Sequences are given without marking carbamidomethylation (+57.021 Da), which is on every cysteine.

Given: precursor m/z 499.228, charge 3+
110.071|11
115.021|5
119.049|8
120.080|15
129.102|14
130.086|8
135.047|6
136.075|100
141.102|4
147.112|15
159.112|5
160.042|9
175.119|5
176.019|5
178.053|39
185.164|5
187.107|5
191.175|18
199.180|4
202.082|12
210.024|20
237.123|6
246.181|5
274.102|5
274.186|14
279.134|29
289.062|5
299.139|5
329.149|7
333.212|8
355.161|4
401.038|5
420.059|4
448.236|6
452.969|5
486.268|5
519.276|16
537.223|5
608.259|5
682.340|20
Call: SNNYATYYADSVK
Match probability: 99%
Other candidates: none found
Elemental formula: C66H94N16O24
Theoretical neutral mass: 1494.6627 Da
Explained intensity: 46%
Order not fixed by the main ion series: S1-N2, N3-Y7
Assignments:
136.075: Imm-Y
682.340: y6
519.276: y5
147.112: y1
129.102: y1-18
202.082: b2
130.086: y1-17
333.212: y3
448.236: y4
246.181: y2
274.102: internal ADS
187.107: internal SV
159.112: internal SV-28

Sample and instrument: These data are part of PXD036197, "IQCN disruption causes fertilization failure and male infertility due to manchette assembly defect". Sample species: Mus musculus. Proteolysis: trypsin. Instrument | Q Exactive HF. Multiply charged fragments may be listed at their singly charged m/z, since the data were charge-deconvoluted.